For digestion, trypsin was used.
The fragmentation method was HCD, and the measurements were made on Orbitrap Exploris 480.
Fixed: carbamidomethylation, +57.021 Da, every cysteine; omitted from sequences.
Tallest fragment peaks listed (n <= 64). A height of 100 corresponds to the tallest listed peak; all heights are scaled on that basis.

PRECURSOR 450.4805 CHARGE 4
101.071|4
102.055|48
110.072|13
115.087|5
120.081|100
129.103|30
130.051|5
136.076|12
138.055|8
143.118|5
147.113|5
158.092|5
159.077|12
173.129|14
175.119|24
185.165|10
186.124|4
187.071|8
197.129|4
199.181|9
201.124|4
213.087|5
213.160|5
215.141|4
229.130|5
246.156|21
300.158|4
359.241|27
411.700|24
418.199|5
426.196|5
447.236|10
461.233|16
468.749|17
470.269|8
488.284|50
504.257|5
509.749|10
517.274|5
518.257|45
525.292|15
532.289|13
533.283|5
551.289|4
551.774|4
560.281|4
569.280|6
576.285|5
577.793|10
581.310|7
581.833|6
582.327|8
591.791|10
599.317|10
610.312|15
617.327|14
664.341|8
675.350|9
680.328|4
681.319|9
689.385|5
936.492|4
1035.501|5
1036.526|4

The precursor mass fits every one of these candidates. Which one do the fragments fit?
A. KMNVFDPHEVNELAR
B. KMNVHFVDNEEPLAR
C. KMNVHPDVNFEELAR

Candidate C. The b and y ion matches total 4 for A, 4 for B and 11 for C.

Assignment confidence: 0.99
Fragment matches:
120.081	immonium F
488.284	y(4)
102.055	immonium E
518.257	b(9)²⁺
359.241	y(3)
411.700	b(7)²⁺
175.119	y(1)
246.156	y(2)
461.233	b(8)²⁺
610.312	b(5)
617.327	y(5)
110.072	immonium H
591.791	b(10)²⁺
509.749	b(9)-NH3²⁺
599.317	y(5)-H2O
470.269	y(4)-H2O
1035.501	b(9)
426.196	int(PDVN)
213.087	int(PD)
229.130	y(2)-NH3
158.092	y(1)-NH3
300.158	y(5)-H2O²⁺